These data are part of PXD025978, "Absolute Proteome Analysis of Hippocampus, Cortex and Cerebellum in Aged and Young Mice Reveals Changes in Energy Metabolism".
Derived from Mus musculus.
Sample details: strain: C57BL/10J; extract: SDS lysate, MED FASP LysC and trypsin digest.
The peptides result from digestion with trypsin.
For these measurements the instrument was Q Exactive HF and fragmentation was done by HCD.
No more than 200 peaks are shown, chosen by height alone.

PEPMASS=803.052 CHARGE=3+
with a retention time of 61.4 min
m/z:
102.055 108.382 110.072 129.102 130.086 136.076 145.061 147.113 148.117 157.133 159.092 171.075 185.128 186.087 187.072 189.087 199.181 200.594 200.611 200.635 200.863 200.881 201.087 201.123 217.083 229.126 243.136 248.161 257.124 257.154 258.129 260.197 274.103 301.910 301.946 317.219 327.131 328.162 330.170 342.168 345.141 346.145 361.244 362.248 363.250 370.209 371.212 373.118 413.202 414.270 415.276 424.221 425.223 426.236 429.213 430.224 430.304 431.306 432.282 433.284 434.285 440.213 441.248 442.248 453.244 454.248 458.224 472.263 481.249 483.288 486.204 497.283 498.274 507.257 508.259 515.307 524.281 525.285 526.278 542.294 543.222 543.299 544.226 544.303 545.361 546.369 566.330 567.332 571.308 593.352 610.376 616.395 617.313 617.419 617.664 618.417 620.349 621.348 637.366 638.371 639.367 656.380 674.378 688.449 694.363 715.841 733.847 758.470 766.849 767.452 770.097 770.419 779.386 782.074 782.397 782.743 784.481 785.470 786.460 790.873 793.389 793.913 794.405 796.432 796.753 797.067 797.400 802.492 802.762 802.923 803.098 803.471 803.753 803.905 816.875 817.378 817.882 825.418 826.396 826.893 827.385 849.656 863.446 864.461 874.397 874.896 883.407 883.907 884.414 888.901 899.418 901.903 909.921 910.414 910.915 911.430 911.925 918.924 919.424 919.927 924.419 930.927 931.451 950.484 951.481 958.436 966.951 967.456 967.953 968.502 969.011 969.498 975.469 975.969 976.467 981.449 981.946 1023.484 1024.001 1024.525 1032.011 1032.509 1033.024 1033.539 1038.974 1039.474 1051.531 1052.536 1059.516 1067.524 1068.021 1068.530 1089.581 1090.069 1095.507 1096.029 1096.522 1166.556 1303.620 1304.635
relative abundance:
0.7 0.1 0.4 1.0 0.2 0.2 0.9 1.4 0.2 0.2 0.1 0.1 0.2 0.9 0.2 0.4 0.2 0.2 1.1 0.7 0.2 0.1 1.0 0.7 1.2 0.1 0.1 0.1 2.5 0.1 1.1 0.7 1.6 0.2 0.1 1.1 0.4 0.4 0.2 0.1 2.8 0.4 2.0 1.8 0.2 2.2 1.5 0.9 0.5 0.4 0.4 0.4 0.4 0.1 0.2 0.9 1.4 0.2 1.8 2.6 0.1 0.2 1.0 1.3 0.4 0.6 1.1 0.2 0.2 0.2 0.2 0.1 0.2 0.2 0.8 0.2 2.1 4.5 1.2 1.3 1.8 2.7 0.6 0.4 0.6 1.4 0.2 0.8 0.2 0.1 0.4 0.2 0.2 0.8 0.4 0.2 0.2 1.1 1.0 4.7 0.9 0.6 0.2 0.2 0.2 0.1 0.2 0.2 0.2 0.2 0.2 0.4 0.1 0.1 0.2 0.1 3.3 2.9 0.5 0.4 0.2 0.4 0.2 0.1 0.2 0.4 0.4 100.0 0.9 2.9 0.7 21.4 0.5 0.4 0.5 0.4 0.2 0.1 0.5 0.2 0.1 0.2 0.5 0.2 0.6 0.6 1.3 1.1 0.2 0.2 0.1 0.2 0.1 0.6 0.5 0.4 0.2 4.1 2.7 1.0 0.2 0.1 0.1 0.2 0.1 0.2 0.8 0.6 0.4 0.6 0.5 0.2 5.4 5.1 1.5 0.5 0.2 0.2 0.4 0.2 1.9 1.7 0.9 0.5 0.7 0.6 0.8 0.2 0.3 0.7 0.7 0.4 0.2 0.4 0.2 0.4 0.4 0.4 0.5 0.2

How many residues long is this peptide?
Its length is 22 residues.

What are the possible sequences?
SGEAIIANANYHDTSPYRWGGK [0.99]

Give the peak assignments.
y1 147.113, y7 863.446, y8 950.484, y9 1051.531, y10 1166.556, y11 1303.620, y12 2+ 733.847, y13 2+ 790.873, y15 2+ 883.407, y16 2+ 918.924, y17 2+ 975.469, y18 2+ 1032.011, y19 2+ 1067.524, b2 145.061, b3 274.103, b4 345.141, b5 458.224, b6 571.308, y1-H2O 129.102, y1-NH3 130.086, y15-H2O 2+ 874.397, y16-H2O 2+ 909.921, y16-NH3 2+ 910.414, y17-NH3 2+ 966.951, y18-NH3 2+ 1023.484, b4-H2O 327.131, b5-H2O 440.213, internal-ANA 257.124, internal-IANA 370.209, imm. E 102.055, imm. H 110.072, imm. Y 136.076, imm. W 159.092, y1 M+1 148.117, internal-ANA M+1 258.129, b4 M+1 346.145, y15-H2O 2+ M+1 874.896, y15 2+ M+1 883.907, y15 2+ M+2 884.414, y16-NH3 2+ M+1 910.915, y16 2+ M+1 919.424, y16 2+ M+2 919.927, y8 M+1 951.481, y17-NH3 2+ M+1 967.456, y17-NH3 2+ M+2 967.953, y17 2+ M+1 975.969, y17 2+ M+2 976.467, y18 2+ M+1 1032.509, y9 M+1 1052.536, y19 2+ M+1 1068.021, y19 2+ M+2 1068.530, y11 M+1 1304.635

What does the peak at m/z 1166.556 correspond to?
m/z 1166.556 = y10; the last 10 residues (DTSPYRWGGK), charge 1+.

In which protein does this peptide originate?
Adhesion G protein-coupled receptor L3 (Adgrl3, Q80TS3), residues 307 to 328.

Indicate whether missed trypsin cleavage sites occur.
1 skipped, after R18.

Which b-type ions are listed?
b2, b3, b4, b5 and b6.